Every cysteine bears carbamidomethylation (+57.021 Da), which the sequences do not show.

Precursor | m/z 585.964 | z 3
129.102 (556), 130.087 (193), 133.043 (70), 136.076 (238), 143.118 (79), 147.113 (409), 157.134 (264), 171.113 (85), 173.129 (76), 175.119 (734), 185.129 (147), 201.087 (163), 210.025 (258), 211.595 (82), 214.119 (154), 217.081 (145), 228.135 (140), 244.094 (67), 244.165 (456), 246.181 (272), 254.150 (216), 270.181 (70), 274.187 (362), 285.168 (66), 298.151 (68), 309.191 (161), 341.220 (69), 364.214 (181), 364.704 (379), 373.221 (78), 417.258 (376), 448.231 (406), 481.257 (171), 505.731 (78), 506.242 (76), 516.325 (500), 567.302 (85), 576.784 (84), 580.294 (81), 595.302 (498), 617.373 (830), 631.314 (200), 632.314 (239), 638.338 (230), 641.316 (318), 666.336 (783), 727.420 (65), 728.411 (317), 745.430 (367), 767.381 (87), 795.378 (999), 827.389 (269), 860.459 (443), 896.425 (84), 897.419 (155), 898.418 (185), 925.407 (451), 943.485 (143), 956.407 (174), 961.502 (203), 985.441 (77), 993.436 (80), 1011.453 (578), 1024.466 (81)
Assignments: 136.076 imm Y | 175.119 y1 | 201.087 int. AE | 214.119 int. VN | 217.081 int. TD | 244.094 int. DQ | 285.168 b2 | 298.151 b4^2 | 309.191 y5^2 | 364.214 y6-H2O^2 | 364.704 y6-NH3^2 | 373.221 y6^2 | 417.258 y3 | 448.231 b3 | 481.257 y8^2 | 516.325 y4 | 567.302 a4 | 580.294 parent-NH3^3 | 595.302 b4 | 617.373 y5 | 638.338 a5 | 666.336 b5 | 727.420 y6-H2O | 728.411 y6-NH3 | 745.430 y6 | 767.381 a6 | 795.378 b6 | 860.459 y7 | 896.425 b7 | 961.502 y8 | 993.436 b8-H2O | 1011.453 b8
Sequences that fit:
#1 RQYFAETDQTVNKR, probability 99%
PTMs: none; Formula: C75H118N24O25; Theoretical neutral mass: 1754.8700 Da; Share of listed intensity explained: 60%; Backbone bonds with an ion: 11 of 13; Precursor neutral mass: 1754.870 Da; Residues whose order the peaks leave open: R1-Q2, N12-K13

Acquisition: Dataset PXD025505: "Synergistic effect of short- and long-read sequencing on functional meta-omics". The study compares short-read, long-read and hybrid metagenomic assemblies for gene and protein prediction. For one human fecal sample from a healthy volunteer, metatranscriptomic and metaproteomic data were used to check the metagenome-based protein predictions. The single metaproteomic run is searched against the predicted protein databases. The sample: organism: human gut metagenome; material: feces; clinical group: healthy; extract: protein fraction from sequential DNA/RNA/protein extraction, in-gel tryptic digest. Enzymatic digestion was performed using trypsin. Measured on Q Exactive HF.